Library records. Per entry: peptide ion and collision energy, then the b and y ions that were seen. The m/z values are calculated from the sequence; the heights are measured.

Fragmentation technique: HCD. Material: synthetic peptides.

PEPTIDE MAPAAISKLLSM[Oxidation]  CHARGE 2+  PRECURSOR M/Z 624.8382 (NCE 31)
x: 523.799 | I: 100 | label: y10++
x: 253.085 | I: 20 | label: y2
x: 694.380 | I: 20 | label: y6
x: 878.502 | I: 18 | label: y8
x: 166.053 | I: 14 | label: y1
x: 807.464 | I: 12 | label: y7
x: 949.539 | I: 9 | label: y9
x: 203.085 | I: 7 | label: b2
x: 442.212 | I: 6 | label: b5
x: 1046.591 | I: 5 | label: y10
x: 607.348 | I: 5 | label: y5
x: 300.138 | I: 4 | label: b3
x: 371.175 | I: 4 | label: b4
x: 366.169 | I: 3 | label: y3
x: 559.318 | I: 3 | label: y11++
x: 555.296 | I: 2 | label: b6
x: 479.253 | I: 2 | label: y4
x: 996.591 | I: 2 | label: b10
x: 883.507 | I: 1 | label: b9
x: 1083.623 | I: 1 | label: b11
x: 1117.629 | I: 1 | label: y11
x: 404.236 | I: 1 | label: y7++
x: 770.423 | I: 1 | label: b8
x: 475.273 | I: 1 | label: y9++
x: 439.754 | I: 1 | label: y8++

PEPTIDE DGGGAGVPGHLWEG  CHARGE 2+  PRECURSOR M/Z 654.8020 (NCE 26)
x: 795.378 | I: 100 | label: y7
x: 514.226 | I: 21 | label: b7
x: 415.157 | I: 20 | label: b6
x: 951.468 | I: 17 | label: y9
x: 358.136 | I: 16 | label: b5
x: 287.099 | I: 15 | label: b4
x: 894.447 | I: 6 | label: y8
x: 230.077 | I: 5 | label: b3
x: 1022.505 | I: 5 | label: y10
x: 1104.522 | I: 5 | label: b12
x: 1079.527 | I: 4 | label: y11
x: 641.304 | I: 4 | label: y5
x: 617.286 | I: 4 | label: b13++
x: 918.443 | I: 3 | label: b11
x: 173.056 | I: 3 | label: b2
x: 540.267 | I: 3 | label: y11++
x: 205.082 | I: 3 | label: y2
x: 391.161 | I: 2 | label: y3
x: 698.326 | I: 2 | label: y6
x: 805.359 | I: 1 | label: b10
x: 504.245 | I: 1 | label: y4
x: 398.193 | I: 1 | label: y7++
x: 552.765 | I: 1 | label: b12++

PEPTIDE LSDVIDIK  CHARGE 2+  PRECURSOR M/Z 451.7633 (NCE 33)
x: 789.435 | I: 100 | label: y7
x: 201.123 | I: 92 | label: b2
x: 147.113 | I: 37 | label: y1
x: 375.224 | I: 36 | label: y3
x: 415.219 | I: 20 | label: b4
x: 488.308 | I: 18 | label: y4
x: 528.303 | I: 4 | label: b5
x: 260.197 | I: 2 | label: y2

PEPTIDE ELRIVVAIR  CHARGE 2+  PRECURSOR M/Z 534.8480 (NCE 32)
x: 470.327 | I: 100 | label: y8++
x: 175.119 | I: 41 | label: y1
x: 781.493 | I: 19 | label: b7
x: 670.461 | I: 17 | label: y6
x: 557.377 | I: 14 | label: y5
x: 894.577 | I: 13 | label: b8
x: 458.309 | I: 10 | label: y4
x: 710.456 | I: 7 | label: b6
x: 399.235 | I: 6 | label: b3
x: 359.240 | I: 6 | label: y3
x: 413.785 | I: 4 | label: y7++
x: 288.203 | I: 3 | label: y2
x: 611.388 | I: 2 | label: b5
x: 391.250 | I: 2 | label: b7++
x: 243.134 | I: 1 | label: b2

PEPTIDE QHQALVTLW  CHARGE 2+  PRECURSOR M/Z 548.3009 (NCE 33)
x: 205.097 | I: 100 | label: y1
x: 318.181 | I: 32 | label: y2
x: 578.305 | I: 30 | label: b5
x: 677.373 | I: 28 | label: b6
x: 778.421 | I: 28 | label: b7
x: 891.505 | I: 15 | label: b8
x: 266.125 | I: 12 | label: b2
x: 465.220 | I: 11 | label: b4
x: 394.183 | I: 8 | label: b3
x: 389.714 | I: 5 | label: b7++

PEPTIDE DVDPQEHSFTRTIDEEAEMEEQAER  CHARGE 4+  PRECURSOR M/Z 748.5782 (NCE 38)
x: 175.119 | I: 100 | label: y1
x: 632.300 | I: 41 | label: y5
x: 761.342 | I: 40 | label: y6
x: 821.379 | I: 27 | label: b14++
x: 503.257 | I: 26 | label: y4
x: 892.383 | I: 23 | label: y7
x: 375.199 | I: 20 | label: y3
x: 885.900 | I: 19 | label: b15++
x: 950.421 | I: 17 | label: b16++
x: 304.162 | I: 12 | label: y2
x: 215.103 | I: 11 | label: b2
x: 330.130 | I: 7 | label: b3
x: 985.940 | I: 7 | label: b17++

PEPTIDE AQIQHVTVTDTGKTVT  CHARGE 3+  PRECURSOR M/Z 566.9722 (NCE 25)
x: 200.103 | I: 100 | label: b2
x: 822.420 | I: 86 | label: y8
x: 750.407 | I: 82 | label: y14++
x: 721.373 | I: 75 | label: y7
x: 606.346 | I: 70 | label: y6
x: 778.421 | I: 60 | label: b7
x: 120.066 | I: 57 | label: y1
x: 505.298 | I: 47 | label: y5
x: 877.489 | I: 45 | label: b8
x: 561.306 | I: 42 | label: y11++
x: 389.714 | I: 36 | label: b7++
x: 740.891 | I: 36 | label: b14++
x: 677.373 | I: 35 | label: b6
x: 790.426 | I: 26 | label: b15++
x: 489.772 | I: 25 | label: b9++
x: 629.836 | I: 17 | label: y12++
x: 578.305 | I: 16 | label: b5
x: 411.714 | I: 16 | label: y8++
x: 921.489 | I: 16 | label: y9
x: 547.285 | I: 14 | label: b10++
x: 1022.536 | I: 13 | label: y10
x: 313.187 | I: 13 | label: b3
x: 439.248 | I: 12 | label: b8++
x: 690.367 | I: 12 | label: b13++
x: 597.809 | I: 11 | label: b11++
x: 1093.564 | I: 10 | label: b10
x: 693.865 | I: 10 | label: y13++
x: 339.190 | I: 8 | label: b6++
x: 303.676 | I: 7 | label: y6++
x: 978.537 | I: 6 | label: b9
x: 448.277 | I: 5 | label: y4
x: 1121.605 | I: 5 | label: y11
x: 219.134 | I: 5 | label: y2
x: 461.248 | I: 4 | label: y9++
x: 814.436 | I: 4 | label: y15++
x: 320.182 | I: 4 | label: y3
x: 441.246 | I: 3 | label: b4
x: 110.071 | I: 3 | label: immonium H
x: 361.190 | I: 3 | label: y7++
x: 1251.633 | I: 3 | label: b12
x: 289.656 | I: 3 | label: b5++
x: 1258.664 | I: 2 | label: y12
x: 511.772 | I: 2 | label: y10++
x: 1194.611 | I: 1 | label: b11

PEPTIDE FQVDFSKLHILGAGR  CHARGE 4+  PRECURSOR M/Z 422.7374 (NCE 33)
x: 473.283 | I: 100 | label: y5
x: 360.199 | I: 96 | label: y4
x: 276.134 | I: 42 | label: b2
x: 586.367 | I: 40 | label: y6
x: 657.370 | I: 33 | label: y12++
x: 526.322 | I: 23 | label: y10++
x: 723.426 | I: 19 | label: y7
x: 175.119 | I: 19 | label: y1
x: 599.856 | I: 15 | label: y11++
x: 836.510 | I: 12 | label: y8
x: 482.806 | I: 11 | label: y9++
x: 362.217 | I: 11 | label: y7++
x: 1412.801 | I: 9 | label: y13
x: 232.140 | I: 7 | label: y2

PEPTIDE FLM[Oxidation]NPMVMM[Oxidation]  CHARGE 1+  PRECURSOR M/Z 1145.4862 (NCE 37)
x: 297.094 | I: 100 | label: y2
x: 261.160 | I: 69 | label: b2
x: 408.195 | I: 60 | label: b3
x: 166.053 | I: 55 | label: y1
x: 396.162 | I: 41 | label: y3
x: 624.255 | I: 33 | label: y5
x: 522.238 | I: 24 | label: b4
x: 619.291 | I: 11 | label: b5

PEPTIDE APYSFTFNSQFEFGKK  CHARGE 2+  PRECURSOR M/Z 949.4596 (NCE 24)
x: 1332.658 | I: 100 | label: y11
x: 913.941 | I: 87 | label: y15++
x: 1231.611 | I: 64 | label: y10
x: 1084.542 | I: 64 | label: y9
x: 479.298 | I: 61 | label: y4
x: 783.883 | I: 51 | label: y13++
x: 169.097 | I: 48 | label: b2
x: 332.229 | I: 47 | label: y3
x: 1566.759 | I: 47 | label: y13
x: 970.499 | I: 45 | label: y8
x: 1479.727 | I: 44 | label: y12
x: 419.193 | I: 40 | label: b4
x: 865.415 | I: 40 | label: y14++
x: 332.160 | I: 35 | label: b3
x: 566.261 | I: 28 | label: b5
x: 755.409 | I: 26 | label: y6
x: 147.113 | I: 23 | label: y1
x: 667.309 | I: 22 | label: b6
x: 1419.622 | I: 20 | label: b12
x: 608.340 | I: 19 | label: y5
x: 883.467 | I: 16 | label: y7
x: 814.377 | I: 14 | label: b7
x: 740.367 | I: 9 | label: y12++
x: 1751.806 | I: 9 | label: b15
x: 275.208 | I: 9 | label: y2
x: 1623.711 | I: 8 | label: b14
x: 876.407 | I: 7 | label: b15++
x: 1143.510 | I: 6 | label: b10
x: 1015.452 | I: 6 | label: b9
x: 1290.579 | I: 6 | label: b11